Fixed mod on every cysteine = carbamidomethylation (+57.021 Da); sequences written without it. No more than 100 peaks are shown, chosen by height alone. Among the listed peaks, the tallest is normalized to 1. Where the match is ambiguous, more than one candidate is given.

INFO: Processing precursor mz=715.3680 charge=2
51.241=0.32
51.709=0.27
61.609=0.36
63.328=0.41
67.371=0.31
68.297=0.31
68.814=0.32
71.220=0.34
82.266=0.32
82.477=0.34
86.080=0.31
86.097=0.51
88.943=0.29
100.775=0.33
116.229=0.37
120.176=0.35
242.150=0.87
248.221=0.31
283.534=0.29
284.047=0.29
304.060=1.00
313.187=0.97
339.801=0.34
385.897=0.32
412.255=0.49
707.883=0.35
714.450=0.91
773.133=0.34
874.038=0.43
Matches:
1. LQAVGSEAQAEQAK | tentative
Observed mass: 1428.721 Da
Marked peaks:
ion	m/z
immonium L/I	86.097
b2	242.150
b3	313.187
b4	412.255

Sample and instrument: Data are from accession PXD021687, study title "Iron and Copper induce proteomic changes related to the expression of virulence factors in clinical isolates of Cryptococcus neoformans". The biological source of the sample is Cryptococcus neoformans VNI. The sample: strain: clinical isolate 2807 (VNI); material: cytoplasmic protein extract of yeast cells; medium: minimal medium. The digestion used trypsin. The experiment used Q Exactive HF as its mass spectrometer.